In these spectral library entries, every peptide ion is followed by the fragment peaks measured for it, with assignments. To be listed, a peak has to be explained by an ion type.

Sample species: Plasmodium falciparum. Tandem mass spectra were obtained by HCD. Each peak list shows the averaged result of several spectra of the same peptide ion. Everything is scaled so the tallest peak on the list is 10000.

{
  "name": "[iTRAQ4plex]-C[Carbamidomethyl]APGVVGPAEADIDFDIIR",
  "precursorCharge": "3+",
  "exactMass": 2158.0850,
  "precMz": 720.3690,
  "peak_mz": [102.055, 133.044, 145.109, 175.120, 226.120, 254.151, 298.141, 305.142, 355.162, 376.179, 401.289, 530.255, 601.329, 629.323, 663.387, 728.392, 778.414, 785.414, 891.498, 1006.526, 1077.562, 1206.605],
  "rel_int": [1979, 851, 4580, 4194, 2576, 1222, 2595, 1951, 1302, 4680, 3303, 5747, 3743, 10000, 4307, 4116, 3940, 5303, 3276, 3650, 3577, 1909],
  "ann": ["imm(E)", "imm(C(cam))", "whole tag", "y1", "APG internal", "PGV internal", "PAE internal", "b1", "GPAE internal", "b2", "y3", "b4", "a5", "b5", "y5", "b6", "y6", "b7", "y7", "y8", "y9", "y10"]
}
Posterior probability: 99%

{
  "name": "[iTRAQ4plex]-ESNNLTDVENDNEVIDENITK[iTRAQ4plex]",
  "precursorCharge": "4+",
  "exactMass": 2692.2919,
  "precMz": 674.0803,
  "peak_mz": [102.055, 145.109, 201.124, 215.140, 216.099, 217.083, 226.083, 229.094, 229.119, 230.078, 244.094, 245.078, 291.216, 341.111, 359.121, 392.265, 473.165, 475.229, 505.349, 589.273, 619.393, 748.439, 785.395, 803.407, 863.465, 918.433, 976.548, 1017.505],
  "rel_int": [1334, 1674, 885, 729, 682, 982, 1053, 1085, 1097, 1396, 1497, 977, 10000, 679, 1505, 8555, 818, 1666, 1740, 8188, 1615, 881, 626, 732, 2308, 3391, 1948, 939],
  "ann": ["imm(E)", "whole tag", "VE-CO internal", "LT internal", "EN-CO internal", "TD internal", "EN-H2O internal", "NN internal", "VE internal", "ND internal", "EN internal", "DE internal", "y1", "END-H2O internal", "END internal", "y2", "ENDN internal", "b3", "y3", "b4", "y4", "y5", "b6-H2O", "b6", "y6", "b7", "y7", "b8"]
}
Posterior probability: 99%

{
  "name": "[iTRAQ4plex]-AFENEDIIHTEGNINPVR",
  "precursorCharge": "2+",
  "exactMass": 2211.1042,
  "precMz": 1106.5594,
  "peak_mz": [110.071, 145.109, 169.134, 175.119, 188.151, 197.129, 212.103, 216.146, 244.093, 335.221, 353.230, 354.214, 363.215, 371.241, 464.263, 468.257, 485.284, 492.258, 559.790, 568.794, 578.305, 589.274, 598.369, 606.301, 695.385, 707.349, 712.411, 735.344, 769.432, 807.879, 832.359, 833.345, 850.371, 898.475, 935.460, 945.446, 946.428, 963.455, 981.508, 999.522, 1059.521, 1076.539, 1097.555, 1136.581, 1249.668, 1362.746],
  "rel_int": [587, 1653, 332, 1425, 645, 338, 175, 1437, 241, 297, 136, 621, 844, 2206, 911, 1209, 1724, 3848, 295, 296, 398, 283, 827, 3311, 356, 648, 418, 2563, 3215, 267, 552, 883, 10000, 1726, 613, 186, 282, 3828, 260, 3230, 214, 1445, 450, 3833, 1671, 895],
  "ann": ["imm(H)", "whole tag", "PV-CO internal", "y1", "a1", "PV internal", "NP internal", "b1", "EN internal", "a2", "y3-H2O", "y3-NH3", "b2", "y3", "a3", "y4-NH3", "y4", "b3", "y10-H2O++", "y10++", "a4", "b4-NH3", "y5", "b4", "y6-NH3", "a5", "y6", "b5", "y7", "b13++", "b6-H2O", "b6-NH3", "b6", "y8", "a7", "b7-H2O", "b7-NH3", "b7", "y9-H2O", "y9", "b8-NH3", "b8", "parent-H2O++", "y10", "y11", "y12"]
}
Posterior probability: 99%

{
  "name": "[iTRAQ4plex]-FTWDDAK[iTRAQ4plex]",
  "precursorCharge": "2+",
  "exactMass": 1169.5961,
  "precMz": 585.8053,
  "peak_mz": [145.108, 274.188, 291.215, 362.252, 477.279, 551.311, 592.305, 694.334, 778.384, 809.357, 879.434],
  "rel_int": [2913, 478, 7966, 10000, 3176, 421, 2091, 1187, 1549, 1647, 1663],
  "ann": ["whole tag", "y1-NH3", "y1", "y2", "y3", "a3", "y4", "b4", "y5", "b5", "y6"]
}
Posterior probability: 99%

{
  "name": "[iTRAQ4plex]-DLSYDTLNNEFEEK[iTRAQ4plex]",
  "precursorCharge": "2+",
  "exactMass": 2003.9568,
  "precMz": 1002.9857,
  "peak_mz": [136.076, 145.109, 228.135, 229.094, 232.141, 244.094, 260.137, 291.216, 345.227, 373.221, 402.249, 420.259, 432.259, 442.243, 460.254, 531.292, 549.303, 595.323, 605.307, 623.317, 696.371, 738.346, 807.400, 821.383, 825.413, 839.394, 934.468, 939.456, 952.485, 994.480, 1036.476, 1053.502, 1166.585, 1267.635, 1382.659],
  "rel_int": [2358, 2385, 850, 694, 613, 981, 7007, 10000, 1293, 2625, 1785, 4026, 1802, 4194, 3840, 1532, 2578, 1231, 1603, 1174, 3586, 6738, 1021, 2198, 1624, 1799, 783, 1798, 608, 755, 696, 2396, 1129, 1951, 1179],
  "ann": ["imm(Y)", "whole tag", "LN internal", "NN internal", "a1", "NE internal", "b1", "y1", "a2", "b2", "y2-H2O", "y2", "a3", "b3-H2O", "b3", "y3-H2O", "y3", "a4", "b4-H2O", "b4", "y4", "b5", "y5-H2O", "b6-H2O", "y5", "b6", "b7-H2O", "y6", "b7", "parent-NH3++", "y7-NH3", "y7", "y8", "y9", "y10"]
}
Posterior probability: 99%

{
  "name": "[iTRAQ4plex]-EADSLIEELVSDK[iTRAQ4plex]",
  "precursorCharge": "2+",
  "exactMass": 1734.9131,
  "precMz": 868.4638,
  "peak_mz": [145.109, 183.113, 201.124, 215.139, 241.082, 243.134, 246.157, 259.093, 274.153, 291.215, 345.190, 372.177, 406.242, 460.217, 493.274, 519.256, 529.239, 547.250, 592.342, 632.340, 642.324, 660.333, 705.428, 773.418, 834.472, 902.456, 963.515, 1031.502, 1076.600],
  "rel_int": [3752, 500, 1001, 418, 345, 867, 1528, 461, 1466, 10000, 649, 444, 813, 3462, 2695, 356, 1229, 2549, 1249, 756, 1608, 1997, 871, 1044, 660, 694, 1082, 856, 755],
  "ann": ["whole tag", "SL-H2O internal", "SL internal", "IE-CO internal", "EE-H2O internal", "IE internal", "a1", "EE internal", "b1", "y1", "b2", "IEE internal", "y2", "b3", "y3", "a4", "b4-H2O", "b4", "y4", "a5", "b5-H2O", "b5", "y5", "b6", "y6", "b7", "y7", "b8", "y8"]
}
Posterior probability: 99%